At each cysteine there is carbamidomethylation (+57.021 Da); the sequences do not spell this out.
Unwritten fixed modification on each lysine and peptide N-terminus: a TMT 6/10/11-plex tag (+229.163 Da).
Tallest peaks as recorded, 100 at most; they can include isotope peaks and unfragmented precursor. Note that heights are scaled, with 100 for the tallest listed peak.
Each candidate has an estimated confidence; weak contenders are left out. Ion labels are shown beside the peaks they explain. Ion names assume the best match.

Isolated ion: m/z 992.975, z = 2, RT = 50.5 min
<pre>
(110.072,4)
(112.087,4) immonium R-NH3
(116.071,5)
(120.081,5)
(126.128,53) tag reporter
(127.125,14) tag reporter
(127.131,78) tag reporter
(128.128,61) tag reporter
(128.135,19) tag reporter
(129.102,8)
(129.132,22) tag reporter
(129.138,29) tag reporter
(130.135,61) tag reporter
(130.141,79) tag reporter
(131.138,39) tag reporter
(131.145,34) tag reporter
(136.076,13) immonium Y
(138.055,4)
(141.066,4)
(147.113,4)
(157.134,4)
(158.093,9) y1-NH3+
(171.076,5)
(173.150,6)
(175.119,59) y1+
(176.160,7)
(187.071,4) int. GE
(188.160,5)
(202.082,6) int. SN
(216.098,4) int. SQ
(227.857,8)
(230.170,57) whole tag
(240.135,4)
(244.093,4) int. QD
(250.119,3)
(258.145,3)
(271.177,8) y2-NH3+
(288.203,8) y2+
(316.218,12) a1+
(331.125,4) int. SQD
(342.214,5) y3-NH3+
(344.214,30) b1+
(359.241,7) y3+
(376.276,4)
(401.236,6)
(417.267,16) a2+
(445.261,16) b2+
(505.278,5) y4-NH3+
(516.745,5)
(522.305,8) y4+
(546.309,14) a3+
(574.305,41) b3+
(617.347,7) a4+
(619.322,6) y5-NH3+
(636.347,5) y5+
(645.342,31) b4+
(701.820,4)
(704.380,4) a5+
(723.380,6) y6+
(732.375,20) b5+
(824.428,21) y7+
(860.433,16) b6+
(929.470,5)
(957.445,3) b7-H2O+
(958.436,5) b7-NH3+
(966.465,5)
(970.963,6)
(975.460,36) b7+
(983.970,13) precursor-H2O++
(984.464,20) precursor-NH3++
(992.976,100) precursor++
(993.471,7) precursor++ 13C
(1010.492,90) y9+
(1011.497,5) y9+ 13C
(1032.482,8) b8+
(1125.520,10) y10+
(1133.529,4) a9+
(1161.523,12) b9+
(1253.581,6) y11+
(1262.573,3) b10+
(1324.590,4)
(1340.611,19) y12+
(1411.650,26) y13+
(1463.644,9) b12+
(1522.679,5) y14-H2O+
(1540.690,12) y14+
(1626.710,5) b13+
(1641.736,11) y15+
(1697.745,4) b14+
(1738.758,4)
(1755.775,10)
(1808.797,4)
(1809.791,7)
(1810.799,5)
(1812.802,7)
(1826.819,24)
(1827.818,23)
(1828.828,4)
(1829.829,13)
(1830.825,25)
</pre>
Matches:
#1 NTEASQDGETSNYAIR - very high, 99%
Mods: only the fixed ones
Monoisotopic mass: 1983.9337 Da
Intensity explained: 85%
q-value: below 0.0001
From protein: ATP-dependent RNA helicase SUV3 homolog, mitochondrial (Suv3, Q9VN03)
Protein positions: 667-682
Species: Drosophila melanogaster
Stretches of unproven order: none

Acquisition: Biological source: Drosophila melanogaster. Digestion protease: trypsin. The fragments were produced by HCD.